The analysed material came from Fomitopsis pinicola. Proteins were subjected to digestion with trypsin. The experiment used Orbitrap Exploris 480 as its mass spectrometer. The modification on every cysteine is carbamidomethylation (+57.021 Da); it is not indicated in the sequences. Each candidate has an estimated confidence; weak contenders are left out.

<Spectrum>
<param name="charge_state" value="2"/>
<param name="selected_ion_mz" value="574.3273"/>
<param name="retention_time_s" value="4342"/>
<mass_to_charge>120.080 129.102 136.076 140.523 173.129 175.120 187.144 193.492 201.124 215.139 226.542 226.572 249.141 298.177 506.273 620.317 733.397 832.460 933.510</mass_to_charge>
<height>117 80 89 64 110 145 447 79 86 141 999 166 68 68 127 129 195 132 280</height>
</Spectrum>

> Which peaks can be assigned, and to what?
175.120: y1 +R | 506.273: y4 +PFS | 620.317: y5 +N | 733.397: y6 +L | 832.460: y7 +V | 933.510: y8 +T | 215.139: b2 +TL | 298.177: b3-H2O | 187.144: a2 | 173.129: int(TV-CO) | 201.124: int(TV) | 120.080: imm(F)

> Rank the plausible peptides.
1) TLTVLNPFSR [99%]

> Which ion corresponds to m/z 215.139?
The annotation at m/z 215.139 is b2, which stands for the first 2 residues (TL), charge 1+.

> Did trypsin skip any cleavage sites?
Missed cleavages: none.